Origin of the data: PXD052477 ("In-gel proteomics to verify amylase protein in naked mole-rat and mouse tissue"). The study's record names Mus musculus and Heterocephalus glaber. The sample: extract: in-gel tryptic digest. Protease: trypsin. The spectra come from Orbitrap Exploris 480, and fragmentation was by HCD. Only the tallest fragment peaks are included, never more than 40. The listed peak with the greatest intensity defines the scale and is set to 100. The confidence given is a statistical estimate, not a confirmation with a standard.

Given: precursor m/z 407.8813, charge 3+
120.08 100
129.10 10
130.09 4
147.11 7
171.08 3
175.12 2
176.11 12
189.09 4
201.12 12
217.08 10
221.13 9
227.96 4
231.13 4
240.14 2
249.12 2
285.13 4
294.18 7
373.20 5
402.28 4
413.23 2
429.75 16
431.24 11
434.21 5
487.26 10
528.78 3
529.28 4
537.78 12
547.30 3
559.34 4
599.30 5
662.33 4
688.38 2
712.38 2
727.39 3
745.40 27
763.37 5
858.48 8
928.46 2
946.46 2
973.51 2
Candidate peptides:
1. FTDLGEKHFK (confident)
Mods: none
Formula: C57H84N14O16
Monoisotopic mass: 1220.6190 Da
Intensity explained: 80%
Cleavages seen: 9 of 9
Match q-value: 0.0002
Observed mass: 1220.622 Da
Peak annotations: 147.11: y1 +K, 294.18: y2 +F, 431.24: y3 +H, 559.34: y4 +K, 688.38: y5 +E, 745.40: y6 +G, 373.20: y6++, 858.48: y7 +L, 429.75: y7++, 973.51: y8 +D, 487.26: y8++, 537.78: y9++ +T, 249.12: b2 +FT, 928.46: b8, 129.10: y1-H2O, 130.09: y1-NH3, 413.23: y3-H2O, 727.39: y6-H2O, 528.78: y9-H2O++, 221.13: a2, 189.09: internal TD-CO, 217.08: internal TD, 285.13: internal HF, 120.08: Imm-F, 529.28: y9-H2O++ iso1